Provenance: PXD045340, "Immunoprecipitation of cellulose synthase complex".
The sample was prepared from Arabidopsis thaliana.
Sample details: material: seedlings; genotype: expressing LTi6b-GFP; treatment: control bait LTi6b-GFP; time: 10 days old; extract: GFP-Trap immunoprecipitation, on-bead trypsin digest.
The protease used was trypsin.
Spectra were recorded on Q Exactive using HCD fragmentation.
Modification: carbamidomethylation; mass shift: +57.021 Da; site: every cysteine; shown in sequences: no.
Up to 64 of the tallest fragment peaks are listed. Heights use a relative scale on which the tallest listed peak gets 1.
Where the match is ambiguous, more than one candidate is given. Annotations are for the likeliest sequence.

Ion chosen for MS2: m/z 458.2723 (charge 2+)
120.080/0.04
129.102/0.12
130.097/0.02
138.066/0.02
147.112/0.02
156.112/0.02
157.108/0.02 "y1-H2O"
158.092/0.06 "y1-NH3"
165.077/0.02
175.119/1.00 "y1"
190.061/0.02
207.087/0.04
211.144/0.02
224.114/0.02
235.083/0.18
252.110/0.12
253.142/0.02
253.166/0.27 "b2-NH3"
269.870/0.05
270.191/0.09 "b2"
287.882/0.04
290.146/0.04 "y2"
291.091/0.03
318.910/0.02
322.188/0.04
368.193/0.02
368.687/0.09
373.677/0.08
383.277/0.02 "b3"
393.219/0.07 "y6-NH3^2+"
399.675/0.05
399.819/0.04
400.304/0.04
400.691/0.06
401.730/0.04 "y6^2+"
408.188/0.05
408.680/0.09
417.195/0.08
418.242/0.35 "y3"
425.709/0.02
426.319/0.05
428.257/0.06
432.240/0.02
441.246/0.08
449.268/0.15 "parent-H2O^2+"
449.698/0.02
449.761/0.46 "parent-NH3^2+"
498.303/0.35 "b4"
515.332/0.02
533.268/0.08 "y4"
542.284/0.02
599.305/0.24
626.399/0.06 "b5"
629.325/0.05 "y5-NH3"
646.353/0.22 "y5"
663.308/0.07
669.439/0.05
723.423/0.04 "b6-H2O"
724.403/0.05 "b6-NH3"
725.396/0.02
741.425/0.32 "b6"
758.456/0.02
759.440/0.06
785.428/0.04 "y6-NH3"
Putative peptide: LRLDKDR (confidence 99%)
Mods: none; Monoisotopic mass: 914.5298 Da; Mass error: +0.3 ppm; Intensity explained: 63%; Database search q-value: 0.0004; Residues the ladder does not order: none